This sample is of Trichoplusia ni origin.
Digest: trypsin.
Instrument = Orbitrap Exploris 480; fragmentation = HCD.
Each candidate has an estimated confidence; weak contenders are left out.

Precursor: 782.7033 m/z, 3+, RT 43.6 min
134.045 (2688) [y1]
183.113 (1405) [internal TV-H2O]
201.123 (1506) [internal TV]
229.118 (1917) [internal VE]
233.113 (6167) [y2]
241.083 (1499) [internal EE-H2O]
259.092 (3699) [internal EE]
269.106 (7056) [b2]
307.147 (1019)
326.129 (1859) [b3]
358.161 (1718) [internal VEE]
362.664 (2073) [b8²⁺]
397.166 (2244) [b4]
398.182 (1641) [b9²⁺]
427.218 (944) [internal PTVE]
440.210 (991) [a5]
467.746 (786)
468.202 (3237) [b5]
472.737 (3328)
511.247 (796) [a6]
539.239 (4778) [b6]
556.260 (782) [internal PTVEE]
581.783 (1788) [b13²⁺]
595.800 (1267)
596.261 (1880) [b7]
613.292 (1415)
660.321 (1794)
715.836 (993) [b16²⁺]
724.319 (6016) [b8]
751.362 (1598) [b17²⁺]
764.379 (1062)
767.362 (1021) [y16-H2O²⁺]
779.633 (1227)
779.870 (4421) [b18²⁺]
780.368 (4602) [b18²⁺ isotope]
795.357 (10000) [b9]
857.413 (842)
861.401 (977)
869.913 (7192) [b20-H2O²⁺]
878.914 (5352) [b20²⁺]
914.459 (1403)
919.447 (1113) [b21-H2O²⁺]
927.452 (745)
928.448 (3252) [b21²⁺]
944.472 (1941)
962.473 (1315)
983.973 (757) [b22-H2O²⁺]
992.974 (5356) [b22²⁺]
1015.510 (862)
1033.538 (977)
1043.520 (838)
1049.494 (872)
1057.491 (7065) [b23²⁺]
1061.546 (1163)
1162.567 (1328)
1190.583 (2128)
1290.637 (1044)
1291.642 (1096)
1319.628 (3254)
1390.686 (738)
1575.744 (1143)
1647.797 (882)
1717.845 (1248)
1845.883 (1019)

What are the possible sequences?
1) MHGAAAGQAPGGRPGNAGPTVEEVD (99%)

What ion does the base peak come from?
The signal at m/z 795.357 corresponds to b9, namely the first 9 residues (MHGAAAGQA), charge 1+.

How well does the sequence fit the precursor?
The calculated m/z is 782.7012, so the error is +2.6 ppm.

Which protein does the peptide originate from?
Heat shock protein 70 A1-like (LOC113502431, A0A7E5WI04), residues 606 to 630 (other genes whose proteins hold it: 1).